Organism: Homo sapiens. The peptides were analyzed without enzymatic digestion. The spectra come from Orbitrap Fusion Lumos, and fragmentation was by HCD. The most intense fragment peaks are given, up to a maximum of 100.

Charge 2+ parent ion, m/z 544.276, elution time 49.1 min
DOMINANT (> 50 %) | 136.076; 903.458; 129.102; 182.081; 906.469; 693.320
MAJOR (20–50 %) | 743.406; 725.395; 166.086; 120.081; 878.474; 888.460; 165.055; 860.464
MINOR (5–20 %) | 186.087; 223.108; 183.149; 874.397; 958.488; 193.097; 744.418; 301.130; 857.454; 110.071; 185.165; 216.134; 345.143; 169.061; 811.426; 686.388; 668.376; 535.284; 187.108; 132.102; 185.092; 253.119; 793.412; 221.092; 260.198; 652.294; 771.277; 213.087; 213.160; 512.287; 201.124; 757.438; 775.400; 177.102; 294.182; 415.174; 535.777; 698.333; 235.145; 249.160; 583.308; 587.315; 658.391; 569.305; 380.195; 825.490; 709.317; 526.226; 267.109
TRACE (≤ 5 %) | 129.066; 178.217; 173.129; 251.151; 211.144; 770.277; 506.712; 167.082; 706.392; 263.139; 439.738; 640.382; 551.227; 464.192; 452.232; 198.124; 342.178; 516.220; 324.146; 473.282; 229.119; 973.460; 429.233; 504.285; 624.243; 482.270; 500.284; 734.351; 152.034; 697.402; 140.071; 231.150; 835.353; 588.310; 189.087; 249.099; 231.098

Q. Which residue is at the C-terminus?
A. It is tyrosine (Y).

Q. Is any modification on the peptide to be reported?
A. No.

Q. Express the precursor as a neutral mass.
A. 1086.537 Da, found by subtracting 1.00728 from the m/z and multiplying the difference by 2.

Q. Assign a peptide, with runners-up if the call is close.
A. {"ETIRSVGYY": "secure"}

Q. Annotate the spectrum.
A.
136.08 Imm-Y
182.08 y1
213.09 b2-H2O
231.10 b2
345.14 y2
429.23 y7++
482.27 b4-H2O
500.28 b4
569.31 b5-H2O
587.32 b5
658.39 a6
668.38 b6-H2O
686.39 b6
725.40 b7-H2O
743.41 b7
857.45 y7
878.47 a8
888.46 b8-H2O
906.47 b8

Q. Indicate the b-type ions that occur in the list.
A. b2, b4, b5, b6, b7 and b8.

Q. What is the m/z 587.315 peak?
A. It is b5 at m/z 587.315: the first 5 residues (ETIRS), charge 1+.